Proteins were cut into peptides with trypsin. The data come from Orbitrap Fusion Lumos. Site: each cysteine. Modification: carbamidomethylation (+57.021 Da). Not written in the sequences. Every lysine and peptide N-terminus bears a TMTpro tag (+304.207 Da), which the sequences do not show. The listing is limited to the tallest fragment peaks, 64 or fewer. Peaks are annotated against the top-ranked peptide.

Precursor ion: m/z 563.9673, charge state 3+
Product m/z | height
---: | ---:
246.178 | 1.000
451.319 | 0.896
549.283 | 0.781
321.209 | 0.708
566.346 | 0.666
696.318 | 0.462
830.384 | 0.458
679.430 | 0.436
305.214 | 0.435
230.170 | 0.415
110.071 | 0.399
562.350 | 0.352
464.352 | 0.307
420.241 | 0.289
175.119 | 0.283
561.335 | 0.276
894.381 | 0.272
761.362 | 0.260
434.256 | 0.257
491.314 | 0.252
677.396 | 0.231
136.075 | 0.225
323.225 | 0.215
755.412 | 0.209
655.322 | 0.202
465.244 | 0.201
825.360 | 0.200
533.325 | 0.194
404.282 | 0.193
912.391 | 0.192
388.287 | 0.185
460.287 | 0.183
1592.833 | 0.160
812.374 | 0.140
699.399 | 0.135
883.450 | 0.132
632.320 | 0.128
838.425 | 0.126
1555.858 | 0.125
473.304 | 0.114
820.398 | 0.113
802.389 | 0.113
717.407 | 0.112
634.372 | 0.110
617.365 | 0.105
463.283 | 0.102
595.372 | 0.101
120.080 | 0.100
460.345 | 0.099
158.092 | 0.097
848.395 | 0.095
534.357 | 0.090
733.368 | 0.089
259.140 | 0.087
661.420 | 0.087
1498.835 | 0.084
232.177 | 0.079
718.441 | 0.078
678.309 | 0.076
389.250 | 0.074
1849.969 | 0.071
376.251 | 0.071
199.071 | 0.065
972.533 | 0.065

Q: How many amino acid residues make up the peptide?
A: 9 residues long.

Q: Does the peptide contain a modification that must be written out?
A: Yes, specifically oxidation on M3.

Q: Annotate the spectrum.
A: tag ion = 305.214, b1 = 434.256, y1 = 451.319, b2 = 549.283, y2 = 566.346, b3-CH4SO = 632.320, y3-H2O = 661.420, b3-H2O = 678.309, y3 = 679.430, b3 = 696.318, b4-CH4SO = 761.362, b4 = 825.360, b5-CH4SO = 848.395, b5-H2O = 894.381, b5 = 912.391

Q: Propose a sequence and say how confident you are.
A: EDM[Oxidation]ESVLDK (99%)

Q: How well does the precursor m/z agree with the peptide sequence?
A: The deviation from the calculated m/z of 563.9669 is +0.8 ppm.

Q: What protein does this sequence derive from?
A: Signal recognition particle receptor subunit alpha (Srpra, Q9DBG7), residues 334 to 342.

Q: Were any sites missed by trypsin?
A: No site was missed.

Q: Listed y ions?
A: y1, y2 and y3.